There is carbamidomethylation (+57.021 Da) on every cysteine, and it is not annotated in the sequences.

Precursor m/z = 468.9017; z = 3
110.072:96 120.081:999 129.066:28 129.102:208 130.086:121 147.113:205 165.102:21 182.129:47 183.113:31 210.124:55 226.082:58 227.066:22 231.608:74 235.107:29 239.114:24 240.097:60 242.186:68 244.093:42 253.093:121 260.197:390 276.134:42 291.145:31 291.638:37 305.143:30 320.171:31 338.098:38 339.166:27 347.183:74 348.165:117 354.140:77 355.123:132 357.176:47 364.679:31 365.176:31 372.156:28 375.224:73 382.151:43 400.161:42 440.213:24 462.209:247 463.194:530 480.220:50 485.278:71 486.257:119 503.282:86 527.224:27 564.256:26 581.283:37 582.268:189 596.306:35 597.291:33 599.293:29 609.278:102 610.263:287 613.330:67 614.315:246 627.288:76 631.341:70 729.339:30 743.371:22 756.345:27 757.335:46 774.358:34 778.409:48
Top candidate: QVHDFFQQDLK
Confidence: 0.99
Not ruled out: none in contention
Modified residues: none | Calculated monoisotopic mass: 1403.6834 Da | Mass error: -0.1 ppm | Precursor neutral mass: 1403.683 Da | Order not shown by the fragments: Q1-D4
Ion assignments:
- Imm-H, 110.072
- Imm-F, 120.081
- y1-H2O, 129.102
- y1-NH3, 130.086
- y1, 147.113
- b2-H2O, 210.124
- b4-H2O++, 231.608
- y2-H2O, 242.186
- int. QD, 244.093
- int. HD, 253.093
- y2, 260.197
- int. FQ, 276.134
- b5-H2O++, 305.143
- b3-H2O, 347.183
- b3-NH3, 348.165
- int. QDL, 357.176
- y3, 375.224
- int. HDF, 400.161
- b4-H2O, 462.209
- b4-NH3, 463.194
- b4, 480.220
- y4-NH3, 486.257
- y4, 503.282
- a5, 599.293
- b5-H2O, 609.278
- b5-NH3, 610.263
- y5-H2O, 613.330
- y5-NH3, 614.315
- b5, 627.288
- y5, 631.341
- b6-H2O, 756.345
- b6-NH3, 757.335
- b6, 774.358
- y6, 778.409

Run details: The sample was prepared from Homo sapiens. The fragments were produced by HCD.